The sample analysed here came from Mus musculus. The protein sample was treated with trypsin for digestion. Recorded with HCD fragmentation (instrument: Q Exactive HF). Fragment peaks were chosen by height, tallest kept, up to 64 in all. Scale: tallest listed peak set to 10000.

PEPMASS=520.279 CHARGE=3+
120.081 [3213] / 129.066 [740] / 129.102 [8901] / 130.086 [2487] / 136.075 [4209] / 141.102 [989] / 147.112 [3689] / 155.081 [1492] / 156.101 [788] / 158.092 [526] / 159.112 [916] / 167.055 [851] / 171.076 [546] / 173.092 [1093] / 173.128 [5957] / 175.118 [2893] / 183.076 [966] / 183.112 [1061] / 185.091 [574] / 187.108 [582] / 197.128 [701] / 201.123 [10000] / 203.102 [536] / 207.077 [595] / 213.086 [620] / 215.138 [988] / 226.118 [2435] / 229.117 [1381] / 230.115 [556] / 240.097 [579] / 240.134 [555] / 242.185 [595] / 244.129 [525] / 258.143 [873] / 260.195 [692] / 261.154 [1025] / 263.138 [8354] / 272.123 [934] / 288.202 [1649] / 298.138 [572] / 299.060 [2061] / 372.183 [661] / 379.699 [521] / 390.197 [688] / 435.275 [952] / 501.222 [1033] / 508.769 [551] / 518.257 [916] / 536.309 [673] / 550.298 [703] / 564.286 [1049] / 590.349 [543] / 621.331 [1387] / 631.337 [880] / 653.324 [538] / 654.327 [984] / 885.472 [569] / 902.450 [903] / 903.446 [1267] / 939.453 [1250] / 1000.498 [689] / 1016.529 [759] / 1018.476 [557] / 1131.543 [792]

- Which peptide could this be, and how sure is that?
  1. VSLKLEEEIQENK 99%

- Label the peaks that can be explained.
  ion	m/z
y(1)-H2O	129.10
y(1)-NH3	130.09
y(1)	147.11
a(2)	159.11
b(2)	187.11
y(2)-NH3	244.13
y(2)	261.15
y(3)-H2O	372.18
y(3)	390.20
y(4)-NH3	501.22
y(4)	518.26
y(10)-H2O²⁺	621.33
y(5)	631.34
y(8)	1018.48
y(9)	1131.54

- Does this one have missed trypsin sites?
  After K4; 1 in total.

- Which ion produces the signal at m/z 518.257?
  m/z 518.257 is y(4): the last 4 residues (QENK), charge 1+.

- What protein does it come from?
  Synaptonemal complex protein 1 (Sycp1, Q62209), residues 155 to 167.

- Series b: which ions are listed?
  b2.